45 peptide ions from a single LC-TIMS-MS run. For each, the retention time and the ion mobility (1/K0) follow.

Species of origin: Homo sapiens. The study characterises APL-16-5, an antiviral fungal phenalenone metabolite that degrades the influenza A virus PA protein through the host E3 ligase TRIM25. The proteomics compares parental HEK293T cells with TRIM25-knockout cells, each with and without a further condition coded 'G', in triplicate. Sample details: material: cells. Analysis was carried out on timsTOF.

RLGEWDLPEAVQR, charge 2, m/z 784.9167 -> 1/K0 1.047, RT 48.4 min
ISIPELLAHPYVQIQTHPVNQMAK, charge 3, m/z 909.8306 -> 1/K0 1.137, RT 69.8 min
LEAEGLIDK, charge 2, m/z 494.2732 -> 1/K0 0.836, RT 22.9 min
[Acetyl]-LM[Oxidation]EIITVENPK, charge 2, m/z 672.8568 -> 1/K0 0.986, RT 55.1 min
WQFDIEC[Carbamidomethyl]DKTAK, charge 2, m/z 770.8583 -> 1/K0 1.042, RT 40.1 min
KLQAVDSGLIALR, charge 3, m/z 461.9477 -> 1/K0 0.800, RT 45.1 min
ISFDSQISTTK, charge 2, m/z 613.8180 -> 1/K0 0.931, RT 32.7 min
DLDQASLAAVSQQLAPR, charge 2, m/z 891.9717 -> 1/K0 1.223, RT 64.1 min
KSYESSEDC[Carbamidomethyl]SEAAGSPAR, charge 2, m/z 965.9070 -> 1/K0 1.107, RT 7.5 min
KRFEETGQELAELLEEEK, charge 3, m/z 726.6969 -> 1/K0 0.903, RT 55.9 min
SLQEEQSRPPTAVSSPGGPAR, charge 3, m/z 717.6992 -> 1/K0 0.885, RT 18.7 min
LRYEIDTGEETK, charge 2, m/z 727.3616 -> 1/K0 1.031, RT 21.5 min
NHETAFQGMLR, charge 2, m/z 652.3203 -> 1/K0 0.985, RT 29.3 min
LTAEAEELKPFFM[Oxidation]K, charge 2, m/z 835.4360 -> 1/K0 1.144, RT 50.6 min
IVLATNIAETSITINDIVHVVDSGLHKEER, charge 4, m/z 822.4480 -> 1/K0 1.040, RT 86.0 min
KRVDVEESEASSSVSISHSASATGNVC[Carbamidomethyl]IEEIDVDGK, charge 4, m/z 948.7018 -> 1/K0 1.110, RT 41.0 min
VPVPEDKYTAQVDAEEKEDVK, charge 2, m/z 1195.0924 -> 1/K0 1.282, RT 28.5 min
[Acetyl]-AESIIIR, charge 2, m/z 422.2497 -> 1/K0 0.783, RT 51.3 min
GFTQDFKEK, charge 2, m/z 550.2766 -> 1/K0 0.910, RT 15.8 min
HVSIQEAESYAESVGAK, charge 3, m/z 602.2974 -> 1/K0 0.939, RT 44.7 min
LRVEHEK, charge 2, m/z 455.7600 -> 1/K0 0.833, RT 6.2 min
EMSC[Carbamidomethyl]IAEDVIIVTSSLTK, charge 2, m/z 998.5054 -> 1/K0 1.187, RT 89.6 min
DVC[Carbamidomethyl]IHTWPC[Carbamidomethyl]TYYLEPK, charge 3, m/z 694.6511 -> 1/K0 0.913, RT 59.4 min
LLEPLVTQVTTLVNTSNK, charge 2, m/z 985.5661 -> 1/K0 1.215, RT 79.3 min
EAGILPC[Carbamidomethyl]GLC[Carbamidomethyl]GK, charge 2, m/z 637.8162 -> 1/K0 0.949, RT 42.9 min
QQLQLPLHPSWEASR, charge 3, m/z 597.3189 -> 1/K0 0.871, RT 52.3 min
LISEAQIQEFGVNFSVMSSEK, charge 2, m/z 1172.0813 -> 1/K0 1.277, RT 78.6 min
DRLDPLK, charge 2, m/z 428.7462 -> 1/K0 0.800, RT 18.0 min
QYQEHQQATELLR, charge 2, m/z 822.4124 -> 1/K0 1.081, RT 20.8 min
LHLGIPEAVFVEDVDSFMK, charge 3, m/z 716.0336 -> 1/K0 0.924, RT 85.5 min
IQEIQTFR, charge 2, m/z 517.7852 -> 1/K0 0.861, RT 28.2 min
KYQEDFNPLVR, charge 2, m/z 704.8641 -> 1/K0 0.999, RT 34.8 min
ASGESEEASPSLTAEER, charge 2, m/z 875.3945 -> 1/K0 1.070, RT 18.4 min
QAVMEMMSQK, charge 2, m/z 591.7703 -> 1/K0 0.909, RT 29.7 min
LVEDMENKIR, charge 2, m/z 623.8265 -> 1/K0 0.977, RT 22.1 min
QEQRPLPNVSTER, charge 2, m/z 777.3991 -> 1/K0 1.039, RT 15.4 min
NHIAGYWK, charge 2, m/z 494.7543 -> 1/K0 0.821, RT 17.0 min
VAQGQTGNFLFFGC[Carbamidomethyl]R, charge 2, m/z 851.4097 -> 1/K0 1.086, RT 64.3 min
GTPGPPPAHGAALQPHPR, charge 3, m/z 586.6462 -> 1/K0 0.902, RT 12.3 min
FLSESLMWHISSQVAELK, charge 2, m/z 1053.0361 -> 1/K0 1.269, RT 78.3 min
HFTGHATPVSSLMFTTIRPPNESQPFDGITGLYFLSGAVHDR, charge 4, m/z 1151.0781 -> 1/K0 1.284, RT 80.8 min
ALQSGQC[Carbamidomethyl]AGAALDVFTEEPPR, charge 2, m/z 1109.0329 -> 1/K0 1.234, RT 58.8 min
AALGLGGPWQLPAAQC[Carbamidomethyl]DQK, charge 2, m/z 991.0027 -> 1/K0 1.175, RT 66.1 min
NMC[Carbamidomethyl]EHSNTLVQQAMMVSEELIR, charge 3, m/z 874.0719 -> 1/K0 0.989, RT 83.2 min
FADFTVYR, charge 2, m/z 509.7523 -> 1/K0 0.850, RT 44.4 min